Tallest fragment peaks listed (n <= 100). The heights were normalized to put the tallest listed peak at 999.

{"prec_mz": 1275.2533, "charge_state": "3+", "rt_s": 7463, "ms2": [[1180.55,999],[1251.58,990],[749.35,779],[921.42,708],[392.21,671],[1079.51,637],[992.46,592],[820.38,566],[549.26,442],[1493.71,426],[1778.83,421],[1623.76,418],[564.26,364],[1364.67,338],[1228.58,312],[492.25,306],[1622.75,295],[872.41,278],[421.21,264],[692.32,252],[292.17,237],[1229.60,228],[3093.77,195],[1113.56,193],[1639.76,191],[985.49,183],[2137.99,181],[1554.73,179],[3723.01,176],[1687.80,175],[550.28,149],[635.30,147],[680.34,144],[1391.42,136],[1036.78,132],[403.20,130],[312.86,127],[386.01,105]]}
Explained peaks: y14 (1180.55), y15 (1251.58), y9 (749.35), y11 (921.42), y4 (392.21), y13 (1079.51), y12 (992.46), y10 (820.38), b5 (549.26), y17 (1493.71), y20 (1778.83), y18 13C (1623.76), y6 (564.26), y16 (1364.67), b11 (1228.58), b4 (492.25), y18 (1622.75), b8 (872.41), b3 (421.21), y8 (692.32), b2 (292.17), b10 (1113.56), b9 (985.49), b14-H2O (1554.73), b15 (1687.80), y7 (635.30), b3-H2O (403.20)
Top candidate: KYEAGPPELQDKSEDGWDGVEELATSATAGGAGDSSAK [0.99]
Modified residues: none | Elemental formula: C161H247N43O65 | Intensity explained: 86% | Cleavages seen: 24 of 37 | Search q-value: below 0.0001 | Taxon: Leishmania tarentolae | Measured neutral mass: 3822.738 Da

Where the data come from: Species in the dataset: Leishmania tarentolae and Trypanosoma cruzi cruzi. Enzymatic digestion was performed using trypsin. The instrument in this experiment was Q Exactive.